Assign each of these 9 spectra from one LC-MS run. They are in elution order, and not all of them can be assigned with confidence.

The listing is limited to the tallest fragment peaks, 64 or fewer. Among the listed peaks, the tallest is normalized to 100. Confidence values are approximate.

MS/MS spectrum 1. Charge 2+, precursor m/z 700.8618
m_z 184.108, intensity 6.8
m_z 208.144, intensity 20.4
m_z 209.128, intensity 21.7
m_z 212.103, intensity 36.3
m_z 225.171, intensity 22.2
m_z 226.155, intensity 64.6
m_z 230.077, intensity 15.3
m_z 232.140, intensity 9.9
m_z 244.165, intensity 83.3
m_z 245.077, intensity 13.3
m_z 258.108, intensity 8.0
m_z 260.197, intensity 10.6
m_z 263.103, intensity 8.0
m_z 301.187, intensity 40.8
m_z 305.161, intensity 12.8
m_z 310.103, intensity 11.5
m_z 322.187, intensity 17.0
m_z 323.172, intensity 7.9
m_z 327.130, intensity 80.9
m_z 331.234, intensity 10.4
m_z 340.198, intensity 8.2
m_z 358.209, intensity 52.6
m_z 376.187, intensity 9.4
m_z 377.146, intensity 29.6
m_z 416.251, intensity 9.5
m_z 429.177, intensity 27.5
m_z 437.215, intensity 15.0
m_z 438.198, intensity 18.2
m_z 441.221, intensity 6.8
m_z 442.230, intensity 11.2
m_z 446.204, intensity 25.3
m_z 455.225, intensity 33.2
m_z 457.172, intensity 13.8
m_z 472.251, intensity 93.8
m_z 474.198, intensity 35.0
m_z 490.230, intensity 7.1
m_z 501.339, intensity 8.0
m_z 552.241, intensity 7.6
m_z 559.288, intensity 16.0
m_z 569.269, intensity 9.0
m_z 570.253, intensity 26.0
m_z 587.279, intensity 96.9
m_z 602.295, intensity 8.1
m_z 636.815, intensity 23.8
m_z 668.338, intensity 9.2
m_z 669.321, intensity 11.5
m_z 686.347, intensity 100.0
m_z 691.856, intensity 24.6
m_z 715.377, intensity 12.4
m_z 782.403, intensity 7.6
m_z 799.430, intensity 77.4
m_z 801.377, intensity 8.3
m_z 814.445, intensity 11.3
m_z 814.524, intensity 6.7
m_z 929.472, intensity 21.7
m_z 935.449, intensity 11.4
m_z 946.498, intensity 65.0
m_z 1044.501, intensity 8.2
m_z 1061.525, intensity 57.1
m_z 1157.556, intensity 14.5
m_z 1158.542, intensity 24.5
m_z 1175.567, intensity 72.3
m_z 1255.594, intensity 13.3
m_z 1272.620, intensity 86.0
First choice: KPNDFLVDNGGPK 0.99
Intensity explained: 86%
Observed mass: 1399.709 Da
Cleavage: one end was not made by the enzyme
Interpreted peaks:
mz,ion
184.108,internal-PN-28
208.144,b2-18
209.128,b2-17
212.103,internal-PN
226.155,b2
230.077,internal-ND
244.165,y2
263.103,internal-DF
301.187,y3
322.187,b3-18
323.172,b3-17
327.130,internal-PND
340.198,b3
358.209,y4
376.187,internal-DFL
377.146,internal-NDF
437.215,b4-18
438.198,b4-17
442.230,internal-LVDN
455.225,b4
472.251,y5
474.198,internal-PNDF
490.230,internal-NDFL
569.269,y6-18
570.253,y6-17
587.279,y6
602.295,b5
636.815,y12^2
668.338,y7-18
669.321,y7-17
686.347,y7
691.856,precursor-18^2
715.377,b6
782.403,y8-17
799.430,y8
814.445,b7
929.472,b8
946.498,y9
1044.501,y10-17
1061.525,y10
1157.556,b11
1158.542,y11-17
1175.567,y11
1255.594,y12-17
1272.620,y12

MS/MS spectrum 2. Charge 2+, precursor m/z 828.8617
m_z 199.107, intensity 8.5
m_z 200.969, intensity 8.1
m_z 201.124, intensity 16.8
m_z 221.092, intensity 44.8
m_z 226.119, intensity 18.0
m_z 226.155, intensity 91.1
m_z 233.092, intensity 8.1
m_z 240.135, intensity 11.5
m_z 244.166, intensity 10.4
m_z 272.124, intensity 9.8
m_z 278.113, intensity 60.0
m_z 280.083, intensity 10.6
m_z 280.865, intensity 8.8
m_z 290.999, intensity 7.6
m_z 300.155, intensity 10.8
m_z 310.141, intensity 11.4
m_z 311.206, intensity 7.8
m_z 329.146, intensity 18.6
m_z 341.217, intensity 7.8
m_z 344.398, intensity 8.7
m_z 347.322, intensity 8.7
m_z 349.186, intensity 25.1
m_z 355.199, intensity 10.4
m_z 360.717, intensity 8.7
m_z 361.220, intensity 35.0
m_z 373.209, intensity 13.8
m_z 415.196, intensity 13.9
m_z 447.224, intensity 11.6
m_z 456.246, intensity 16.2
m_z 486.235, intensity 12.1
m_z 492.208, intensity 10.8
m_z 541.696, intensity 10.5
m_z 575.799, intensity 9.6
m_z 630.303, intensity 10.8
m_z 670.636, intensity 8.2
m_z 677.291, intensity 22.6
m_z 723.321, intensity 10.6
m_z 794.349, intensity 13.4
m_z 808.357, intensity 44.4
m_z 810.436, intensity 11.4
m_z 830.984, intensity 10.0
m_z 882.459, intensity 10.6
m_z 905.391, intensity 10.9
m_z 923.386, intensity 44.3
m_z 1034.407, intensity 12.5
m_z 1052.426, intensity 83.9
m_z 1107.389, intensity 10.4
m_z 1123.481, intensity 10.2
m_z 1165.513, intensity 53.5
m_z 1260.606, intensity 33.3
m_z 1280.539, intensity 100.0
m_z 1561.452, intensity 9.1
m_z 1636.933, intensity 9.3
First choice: YGGVDIEDNW(+31.99)DSVR 0.85
Intensity explained: 49%
Observed mass: 1655.709 Da
Interpreted peaks:
mz,ion
221.092,b2
272.124,internal-GVD
278.113,b3
329.146,internal-GGVD
361.220,y3
492.208,b5
677.291,y5-17
808.357,y6
923.386,y7
1052.426,y8
1165.513,y9
1280.539,y10

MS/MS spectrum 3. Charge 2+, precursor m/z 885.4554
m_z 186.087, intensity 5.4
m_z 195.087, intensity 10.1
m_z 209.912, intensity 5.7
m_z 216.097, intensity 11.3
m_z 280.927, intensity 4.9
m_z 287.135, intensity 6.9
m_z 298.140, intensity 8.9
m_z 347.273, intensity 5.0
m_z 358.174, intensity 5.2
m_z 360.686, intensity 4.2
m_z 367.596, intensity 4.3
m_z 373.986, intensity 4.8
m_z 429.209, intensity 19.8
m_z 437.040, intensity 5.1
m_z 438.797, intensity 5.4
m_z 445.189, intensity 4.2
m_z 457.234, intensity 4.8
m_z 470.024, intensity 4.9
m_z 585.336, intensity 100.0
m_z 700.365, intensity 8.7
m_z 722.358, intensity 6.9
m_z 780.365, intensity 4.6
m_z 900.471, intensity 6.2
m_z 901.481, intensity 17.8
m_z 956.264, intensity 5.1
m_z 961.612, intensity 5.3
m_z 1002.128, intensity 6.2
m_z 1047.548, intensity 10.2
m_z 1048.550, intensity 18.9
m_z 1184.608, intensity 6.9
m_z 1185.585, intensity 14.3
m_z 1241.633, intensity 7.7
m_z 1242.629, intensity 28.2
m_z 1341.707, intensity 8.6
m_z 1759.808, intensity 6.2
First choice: AATNAVGHFSIDPEALR isolated at M+1 0.99
Intensity explained: 73%
Observed mass: 1768.896 Da (M+1 peak)
Interpreted peaks:
mz,ion
186.087,internal-NA
195.087,internal-GH
216.097,internal-TN
287.135,internal-ATN
298.140,internal-PEA
358.174,b4
429.209,b5
585.336,y5
700.365,y6
722.358,b8
900.471,y8
901.481,y8 iso1
1047.548,y9
1048.550,y9 iso1
1184.608,y10
1241.633,y11
1242.629,y11 iso1

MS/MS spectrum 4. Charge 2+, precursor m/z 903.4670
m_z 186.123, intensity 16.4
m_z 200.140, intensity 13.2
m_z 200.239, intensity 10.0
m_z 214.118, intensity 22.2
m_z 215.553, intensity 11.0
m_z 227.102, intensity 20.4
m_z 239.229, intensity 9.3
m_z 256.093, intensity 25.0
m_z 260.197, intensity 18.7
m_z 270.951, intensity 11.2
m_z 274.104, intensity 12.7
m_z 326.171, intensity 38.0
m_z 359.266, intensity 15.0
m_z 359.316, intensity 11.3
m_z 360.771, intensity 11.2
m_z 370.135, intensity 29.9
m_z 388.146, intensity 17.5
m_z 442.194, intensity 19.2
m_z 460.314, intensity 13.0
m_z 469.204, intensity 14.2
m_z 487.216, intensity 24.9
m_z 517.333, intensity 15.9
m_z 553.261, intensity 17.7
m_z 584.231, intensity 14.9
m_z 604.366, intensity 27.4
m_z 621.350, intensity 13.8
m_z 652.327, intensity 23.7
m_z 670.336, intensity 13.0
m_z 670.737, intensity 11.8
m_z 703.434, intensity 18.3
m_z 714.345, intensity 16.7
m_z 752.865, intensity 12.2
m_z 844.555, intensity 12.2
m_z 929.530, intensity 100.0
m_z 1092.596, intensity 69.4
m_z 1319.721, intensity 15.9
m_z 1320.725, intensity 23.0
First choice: N(+0.98)GTNVNIYPEVSGTVLK 0.98
Intensity explained: 74%
Observed mass: 1804.919 Da
Interpreted peaks:
mz,ion
186.123,internal-NV-28
214.118,internal-NV
227.102,internal-PE
256.093,b3-18
260.197,y2
274.104,b3
326.171,internal-PEV
359.266,y3
370.135,b4-18
388.146,b4
460.314,y4
469.204,b5-18
487.216,b5
517.333,y5
584.231,b6-17
604.366,y6
703.434,y7
714.345,b7
929.530,y9
1092.596,y10
1319.721,y12
1320.725,y12 iso1

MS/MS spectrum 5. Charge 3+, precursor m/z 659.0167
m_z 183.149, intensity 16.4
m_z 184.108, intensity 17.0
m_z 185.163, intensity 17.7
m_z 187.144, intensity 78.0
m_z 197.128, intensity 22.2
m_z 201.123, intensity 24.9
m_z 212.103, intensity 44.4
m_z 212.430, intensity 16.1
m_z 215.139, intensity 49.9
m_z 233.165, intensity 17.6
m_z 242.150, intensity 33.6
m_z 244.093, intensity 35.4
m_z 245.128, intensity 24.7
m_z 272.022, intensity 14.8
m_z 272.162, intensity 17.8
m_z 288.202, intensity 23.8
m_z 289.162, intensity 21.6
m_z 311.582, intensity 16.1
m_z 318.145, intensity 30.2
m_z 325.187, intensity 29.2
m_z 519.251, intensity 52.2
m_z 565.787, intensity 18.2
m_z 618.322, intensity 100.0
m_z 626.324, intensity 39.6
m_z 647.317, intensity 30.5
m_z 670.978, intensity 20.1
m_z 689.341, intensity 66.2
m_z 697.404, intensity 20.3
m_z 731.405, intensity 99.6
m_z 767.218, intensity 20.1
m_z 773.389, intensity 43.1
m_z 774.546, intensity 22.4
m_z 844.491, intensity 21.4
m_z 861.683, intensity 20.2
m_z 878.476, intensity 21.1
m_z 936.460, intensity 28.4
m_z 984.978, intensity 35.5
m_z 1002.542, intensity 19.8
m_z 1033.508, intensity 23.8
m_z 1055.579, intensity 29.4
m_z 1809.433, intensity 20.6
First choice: STFINEINPNIIVTEGGR isolated at M+1 0.90
Intensity explained: 32%
Observed mass: 1974.028 Da (M+1 peak)
Interpreted peaks:
mz,ion
244.093,internal-EGG
289.162,y3
318.145,b3-18
325.187,internal-INP
519.251,y5
618.322,y6
731.405,y7
844.491,y8
1055.579,y10

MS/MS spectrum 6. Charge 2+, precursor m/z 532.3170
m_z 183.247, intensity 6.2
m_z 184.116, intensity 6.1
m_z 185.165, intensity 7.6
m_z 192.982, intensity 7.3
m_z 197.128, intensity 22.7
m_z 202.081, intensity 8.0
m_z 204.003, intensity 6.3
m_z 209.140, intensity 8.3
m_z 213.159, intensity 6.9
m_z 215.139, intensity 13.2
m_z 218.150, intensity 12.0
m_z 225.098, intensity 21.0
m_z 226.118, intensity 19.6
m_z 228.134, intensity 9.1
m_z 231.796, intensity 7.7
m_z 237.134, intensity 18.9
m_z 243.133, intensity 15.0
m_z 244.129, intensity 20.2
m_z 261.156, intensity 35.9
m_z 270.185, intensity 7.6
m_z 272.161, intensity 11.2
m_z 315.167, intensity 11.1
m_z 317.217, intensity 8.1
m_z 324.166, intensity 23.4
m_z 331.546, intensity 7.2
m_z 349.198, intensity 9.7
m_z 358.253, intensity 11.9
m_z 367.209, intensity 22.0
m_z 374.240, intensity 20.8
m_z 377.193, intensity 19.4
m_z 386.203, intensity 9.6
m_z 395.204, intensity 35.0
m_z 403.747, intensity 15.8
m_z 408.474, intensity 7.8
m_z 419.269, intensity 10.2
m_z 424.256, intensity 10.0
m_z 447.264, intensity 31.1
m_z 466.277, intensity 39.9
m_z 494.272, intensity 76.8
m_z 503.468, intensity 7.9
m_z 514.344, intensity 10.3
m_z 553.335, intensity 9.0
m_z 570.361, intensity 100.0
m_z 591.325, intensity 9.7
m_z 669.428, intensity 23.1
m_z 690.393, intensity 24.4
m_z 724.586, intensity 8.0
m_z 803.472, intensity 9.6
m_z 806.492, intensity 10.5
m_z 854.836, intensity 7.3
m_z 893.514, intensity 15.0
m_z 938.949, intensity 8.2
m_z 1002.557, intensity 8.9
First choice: GLSHVPVLNK 0.99
Intensity explained: 72%
Observed mass: 1062.619 Da
Cleavage: one end was not made by the enzyme
Interpreted peaks:
mz,ion
185.165,internal-VL-28
197.128,internal-VP
209.140,internal-HV-28
213.159,internal-VL
225.098,internal-SH
228.134,internal-LN
237.134,internal-HV
244.129,y2-17
261.156,y2
324.166,internal-SHV
367.209,a4
374.240,y3
377.193,b4-18
395.204,b4
403.747,y7^2
424.256,internal-PVLN
447.264,y8^2
466.277,a5
494.272,b5
553.335,y5-17
570.361,y5
591.325,b6
669.428,y6
690.393,b7
803.472,b8
806.492,y7
893.514,y8

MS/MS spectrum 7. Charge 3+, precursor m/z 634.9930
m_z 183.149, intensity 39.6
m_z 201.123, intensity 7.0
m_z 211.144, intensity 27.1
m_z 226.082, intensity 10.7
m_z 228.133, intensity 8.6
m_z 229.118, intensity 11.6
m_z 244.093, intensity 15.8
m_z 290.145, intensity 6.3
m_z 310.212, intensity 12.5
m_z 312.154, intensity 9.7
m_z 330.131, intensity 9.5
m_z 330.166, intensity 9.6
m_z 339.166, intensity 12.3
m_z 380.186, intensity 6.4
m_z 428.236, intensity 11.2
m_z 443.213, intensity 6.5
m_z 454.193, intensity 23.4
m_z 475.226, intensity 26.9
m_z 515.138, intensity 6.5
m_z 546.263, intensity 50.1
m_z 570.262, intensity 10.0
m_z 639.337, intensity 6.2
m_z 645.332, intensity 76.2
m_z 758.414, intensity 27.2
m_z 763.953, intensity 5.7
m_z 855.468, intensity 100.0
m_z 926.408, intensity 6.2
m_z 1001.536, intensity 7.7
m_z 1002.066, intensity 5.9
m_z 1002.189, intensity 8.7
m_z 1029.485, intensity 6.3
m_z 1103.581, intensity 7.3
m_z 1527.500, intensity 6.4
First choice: ENLDVDITFPIVAANDR isolated at M+1 0.99
Intensity explained: 88%
Observed mass: 1901.957 Da (M+1 peak)
Interpreted peaks:
mz,ion
183.149,internal-PI-28
201.123,internal-LD-28
211.144,internal-PI
226.082,b2-18
228.133,internal-NL
229.118,internal-LD
244.093,b2
290.145,y2
310.212,internal-PIV
312.154,internal-DIT-18
330.131,internal-DVD
330.166,internal-DIT
339.166,b3-18
428.236,y8^2
443.213,internal-LDVD
454.193,b4-18
475.226,y4
546.263,y5
645.332,y6
758.414,y7
855.468,y8
1029.485,b9-18
1103.581,y10

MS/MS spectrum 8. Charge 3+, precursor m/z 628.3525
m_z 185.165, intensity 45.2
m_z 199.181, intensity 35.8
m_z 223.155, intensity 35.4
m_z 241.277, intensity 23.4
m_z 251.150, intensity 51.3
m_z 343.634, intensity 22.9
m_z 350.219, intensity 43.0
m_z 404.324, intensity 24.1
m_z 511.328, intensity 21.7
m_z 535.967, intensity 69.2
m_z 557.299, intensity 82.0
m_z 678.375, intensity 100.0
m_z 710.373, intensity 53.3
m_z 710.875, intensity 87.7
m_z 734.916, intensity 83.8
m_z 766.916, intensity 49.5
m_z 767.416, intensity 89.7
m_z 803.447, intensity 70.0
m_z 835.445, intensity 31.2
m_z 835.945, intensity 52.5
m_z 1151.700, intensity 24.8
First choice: VIHIINDIERPFM(+15.99)IR isolated at M+1 0.60
Observed mass: 1882.036 Da (M+1 peak)
Interpreted peaks:
mz,ion
185.165,a2
350.219,b3
557.299,y13^3
678.375,y11-64^2
710.373,y11^2
710.875,y11^2 iso1
734.916,y12-64^2
766.916,y12^2
767.416,y12^2 iso1
835.445,y6

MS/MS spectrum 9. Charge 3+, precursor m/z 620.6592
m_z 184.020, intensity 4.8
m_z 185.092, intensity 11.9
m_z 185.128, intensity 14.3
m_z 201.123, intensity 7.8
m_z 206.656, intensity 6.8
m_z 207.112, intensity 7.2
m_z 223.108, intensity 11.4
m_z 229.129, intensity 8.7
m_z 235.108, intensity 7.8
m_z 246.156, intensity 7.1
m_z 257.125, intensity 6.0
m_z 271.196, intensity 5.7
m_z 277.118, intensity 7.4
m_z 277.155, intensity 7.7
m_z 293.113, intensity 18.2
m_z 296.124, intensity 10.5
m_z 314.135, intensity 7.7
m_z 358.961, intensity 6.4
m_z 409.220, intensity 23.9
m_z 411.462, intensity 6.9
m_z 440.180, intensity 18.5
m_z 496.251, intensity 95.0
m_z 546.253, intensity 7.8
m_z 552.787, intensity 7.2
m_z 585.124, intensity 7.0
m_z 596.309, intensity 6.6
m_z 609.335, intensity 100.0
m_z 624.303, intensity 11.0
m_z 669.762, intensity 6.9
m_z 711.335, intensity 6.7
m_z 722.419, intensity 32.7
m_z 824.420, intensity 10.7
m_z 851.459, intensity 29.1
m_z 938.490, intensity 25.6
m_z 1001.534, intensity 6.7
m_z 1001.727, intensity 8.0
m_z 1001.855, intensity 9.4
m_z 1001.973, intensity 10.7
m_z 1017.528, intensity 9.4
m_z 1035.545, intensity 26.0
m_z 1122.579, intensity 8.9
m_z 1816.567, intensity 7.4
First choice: LAYEFLSPSEIISYAR isolated at M+1 0.99
Intensity explained: 80%
Observed mass: 1858.956 Da (M+1 peak)
Interpreted peaks:
mz,ion
185.092,internal-SP
185.128,b2
201.123,internal-LS
207.112,internal-AY-28
229.129,y2-17
235.108,internal-AY
246.156,y2
277.118,internal-EF
293.113,internal-YE
296.124,internal-PSE-18
314.135,internal-PSE
409.220,y3
440.180,internal-YEF
496.251,y4
552.787,y10-18^2
596.309,a5
609.335,y5
624.303,b5
722.419,y6
824.420,b7
851.459,y7
938.490,y8
1017.528,y9-18
1035.545,y9
1122.579,y10

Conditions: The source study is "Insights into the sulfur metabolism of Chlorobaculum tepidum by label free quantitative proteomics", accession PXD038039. The sample was sourced from Chlorobaculum tepidum TLS. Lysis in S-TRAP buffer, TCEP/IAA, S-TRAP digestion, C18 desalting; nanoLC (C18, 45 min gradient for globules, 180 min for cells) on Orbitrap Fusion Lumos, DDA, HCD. Experimental condition: material: whole cell lysate; time: 40 hours post incubation. Proteolytic enzyme: trypsin. Tandem mass spectra were obtained by HCD.